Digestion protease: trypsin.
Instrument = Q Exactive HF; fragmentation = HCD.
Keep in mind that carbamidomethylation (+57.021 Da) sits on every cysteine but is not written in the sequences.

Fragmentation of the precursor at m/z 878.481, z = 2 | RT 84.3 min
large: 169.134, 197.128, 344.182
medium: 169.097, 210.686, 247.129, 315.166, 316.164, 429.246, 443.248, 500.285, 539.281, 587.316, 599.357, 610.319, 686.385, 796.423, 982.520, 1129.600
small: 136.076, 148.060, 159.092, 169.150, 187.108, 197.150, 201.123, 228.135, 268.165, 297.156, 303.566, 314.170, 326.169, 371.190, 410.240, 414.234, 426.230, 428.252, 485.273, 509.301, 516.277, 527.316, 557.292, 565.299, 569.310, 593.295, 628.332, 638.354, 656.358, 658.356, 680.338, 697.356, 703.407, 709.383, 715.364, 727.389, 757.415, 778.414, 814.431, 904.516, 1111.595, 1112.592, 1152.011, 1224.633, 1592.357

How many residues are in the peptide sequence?
17 amino acid residues.

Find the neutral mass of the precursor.
1754.947 Da, calculated as (m/z − 1.00728) × 2.

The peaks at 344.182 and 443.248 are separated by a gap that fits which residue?
Observed 99.066, residue mass 99.068, matched to valine (V).

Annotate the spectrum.
148.060 y1 +E; 247.129 y2 +V; 344.182 y3 +P; 443.248 y4 +V; 187.108 b2 +VS; 414.234 b4 +VQ; 527.316 b5 +L; 656.358 b6 +E; 727.389 b7 +A; 814.431 b8 +S; 982.520 b10 +PA; 1129.600 b11 +F; 326.169 y3-H2O; 169.097 b2-H2O; 268.165 b3-H2O; 509.301 b5-H2O; 638.354 b6-H2O; 709.383 b7-H2O; 796.423 b8-H2O; 169.134 internal VP-CO; 197.128 internal VP; 228.135 internal VQ; 297.156 internal SVQ-H2O; 314.170 internal LEA; 315.166 internal SVQ; 316.164 internal PAF; 371.190 internal QLE; 428.252 internal SVQL; 429.246 internal PAFL; 500.285 internal PAFLA; 599.357 internal PAFLAV

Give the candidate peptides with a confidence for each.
{"VSVQLEASPAFLAVPVE": "almost certain"}

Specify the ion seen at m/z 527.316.
The annotation at m/z 527.316 is b5, which stands for the first 5 residues (VSVQL), charge 1+.